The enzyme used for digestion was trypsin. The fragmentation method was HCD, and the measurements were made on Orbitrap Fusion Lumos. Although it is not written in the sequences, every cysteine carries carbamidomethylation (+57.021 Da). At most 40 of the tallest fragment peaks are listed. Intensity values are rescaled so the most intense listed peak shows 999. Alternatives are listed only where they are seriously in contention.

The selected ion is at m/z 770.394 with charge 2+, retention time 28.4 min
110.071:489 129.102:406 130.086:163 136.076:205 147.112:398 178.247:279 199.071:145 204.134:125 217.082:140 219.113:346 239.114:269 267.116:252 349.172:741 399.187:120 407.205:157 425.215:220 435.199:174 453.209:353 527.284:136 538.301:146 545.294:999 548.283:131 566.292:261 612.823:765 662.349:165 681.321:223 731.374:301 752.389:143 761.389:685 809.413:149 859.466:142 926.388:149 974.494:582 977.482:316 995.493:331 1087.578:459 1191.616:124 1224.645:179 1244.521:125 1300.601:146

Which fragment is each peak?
[(147.112, "y1 +K"), (349.172, "y3 +SD"), (545.294, "y5 +PV"), (731.374, "y6 +W"), (859.466, "y7 +K"), (974.494, "y8 +D"), (1087.578, "y9 +L"), (1224.645, "y10 +H"), (612.823, "y10++"), (217.082, "b2 +ES"), (453.209, "b4 +VH"), (566.292, "b5 +L"), (681.321, "b6 +D"), (809.413, "b7 +K"), (995.493, "b8 +W"), (1191.616, "b10 +PV"), (129.102, "y1-H2O"), (130.086, "y1-NH3"), (527.284, "y5-H2O"), (199.071, "b2-H2O"), (435.199, "b4-H2O"), (548.283, "b5-H2O"), (977.482, "b8-H2O"), (425.215, "a4"), (538.301, "a5"), (761.389, "precursor-H2O++"), (399.187, "PVSD internal"), (110.071, "Imm-H")]

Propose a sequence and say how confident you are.
ESVHLDKWPVSDK, probability 99%

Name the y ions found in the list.
y1, y3, y5, y6, y7, y8, y9 and y10.

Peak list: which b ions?
b2, b4, b5, b6, b7, b8 and b10.